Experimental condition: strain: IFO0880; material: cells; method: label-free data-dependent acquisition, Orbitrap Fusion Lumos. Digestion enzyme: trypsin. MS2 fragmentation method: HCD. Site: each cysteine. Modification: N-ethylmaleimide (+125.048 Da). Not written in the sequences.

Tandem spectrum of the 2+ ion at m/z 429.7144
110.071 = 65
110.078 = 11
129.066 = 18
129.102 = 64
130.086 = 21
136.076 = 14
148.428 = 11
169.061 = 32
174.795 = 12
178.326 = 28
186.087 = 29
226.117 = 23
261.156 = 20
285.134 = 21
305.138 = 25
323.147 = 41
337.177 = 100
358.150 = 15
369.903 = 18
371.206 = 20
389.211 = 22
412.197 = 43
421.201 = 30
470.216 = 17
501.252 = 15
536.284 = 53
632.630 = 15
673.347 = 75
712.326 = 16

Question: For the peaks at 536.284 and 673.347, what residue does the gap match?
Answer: The gap equals 137.063 and corresponds to histidine (H), which has a residue mass of 137.059.

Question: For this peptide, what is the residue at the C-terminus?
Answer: Lysine [K].

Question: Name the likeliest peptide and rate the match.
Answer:
1) GQHFQNK: 0.99

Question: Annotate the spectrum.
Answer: imm(H) = 110.07, y1-H2O = 129.10, y1-NH3 = 130.09, b2-NH3 = 169.06, b2 = 186.09, y2 = 261.16, int HF = 285.13, b3-H2O = 305.14, b3 = 323.15, y5++ = 337.18, y3-H2O = 371.21, y3 = 389.21, precursor-NH3++ = 421.20, b4 = 470.22, y4 = 536.28, y5 = 673.35, b6 = 712.33

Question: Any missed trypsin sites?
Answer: No, none.

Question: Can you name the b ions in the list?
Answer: b2, b3, b4 and b6.

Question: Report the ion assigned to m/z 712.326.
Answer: m/z 712.326 is b6: the first 6 residues (GQHFQN), charge 1+.